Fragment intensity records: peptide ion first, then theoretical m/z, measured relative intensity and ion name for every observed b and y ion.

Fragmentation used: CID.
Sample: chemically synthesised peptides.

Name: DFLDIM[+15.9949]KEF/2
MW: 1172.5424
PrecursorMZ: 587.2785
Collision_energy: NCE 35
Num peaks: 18
166.086 6 y1
263.103 34 b2
295.129 3 y2
376.187 21 b3
423.224 13 y3
440.218 7 b7 2+
456.231 17 y7 2+
491.214 62 b4
504.739 93 b8 2+
529.765 7 y8 2+
570.259 40 y4
604.298 12 b5
683.343 21 y5
751.333 15 b6
798.370 56 y6
879.428 15 b7
911.454 29 y7
1008.471 100 b8

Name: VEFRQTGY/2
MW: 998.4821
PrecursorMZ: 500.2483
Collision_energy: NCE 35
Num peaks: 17
182.081 21 y1
229.118 40 b2
239.103 22 y2
340.150 7 y3
376.187 4 b3
381.201 2 b6 2+
386.193 6 y6 2+
409.711 19 b7 2+
450.714 5 y7 2+
468.209 27 y4
532.288 6 b4
624.310 14 y5
660.346 14 b5
761.394 35 b6
771.378 100 y6
818.416 28 b7
900.421 8 y7

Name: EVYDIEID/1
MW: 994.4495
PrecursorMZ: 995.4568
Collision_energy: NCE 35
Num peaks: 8
392.182 1 b3
489.255 8 y4
507.209 6 b4
604.282 2 y5
620.293 21 b5
749.335 57 b6
767.346 6 y6
862.419 100 b7

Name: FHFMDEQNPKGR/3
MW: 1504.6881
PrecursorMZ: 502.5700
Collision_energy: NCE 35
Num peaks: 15
229.148 1 y4 2+
232.140 1 y2
285.135 26 b2
286.169 2 y5 2+
350.198 2 y6 2+
414.720 7 y7 2+
432.203 6 b3
457.288 5 y4
472.233 5 y8 2+
537.753 16 y9 2+
571.331 2 y5
611.288 100 y10 2+
678.270 3 b5
807.313 2 b6
943.459 1 y8

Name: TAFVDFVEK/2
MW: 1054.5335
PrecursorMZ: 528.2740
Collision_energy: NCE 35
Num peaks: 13
173.092 18 b2
276.155 3 y2
320.160 16 b3
375.224 1 y3
419.229 8 b4
442.232 42 y7 2+
522.292 3 y4
637.319 26 y5
736.388 37 y6
780.393 1 b7
883.456 100 y7
909.435 2 b8
954.493 2 y8

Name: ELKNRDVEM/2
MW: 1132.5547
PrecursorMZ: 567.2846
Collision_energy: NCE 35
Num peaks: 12
279.101 7 y2
378.169 7 y3
378.704 7 b6 2+
446.221 29 y7 2+
485.272 100 b4
493.196 29 y4
502.763 57 y8 2+
641.373 14 b5
756.400 14 b6
763.340 14 y6
855.468 14 b7
1004.519 79 y8

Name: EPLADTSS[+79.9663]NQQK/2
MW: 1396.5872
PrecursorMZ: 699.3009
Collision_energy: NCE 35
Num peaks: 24
275.171 7 y2
340.187 2 b3
386.155 10 y6 2+
403.230 11 y3
411.224 5 b4
436.679 4 y7 2+
494.193 6 y8 2+
517.273 14 y4
526.251 10 b5
529.711 42 y9 2+
586.253 44 y10 2+
627.298 8 b6
634.780 8 y11 2+
684.271 64 y5
714.330 3 b7
771.303 51 y6
872.351 81 y7
987.378 100 y8
995.372 3 b9
1058.415 41 y9
1123.430 3 b10
1171.499 5 y10
1251.489 8 b11
1268.552 2 y11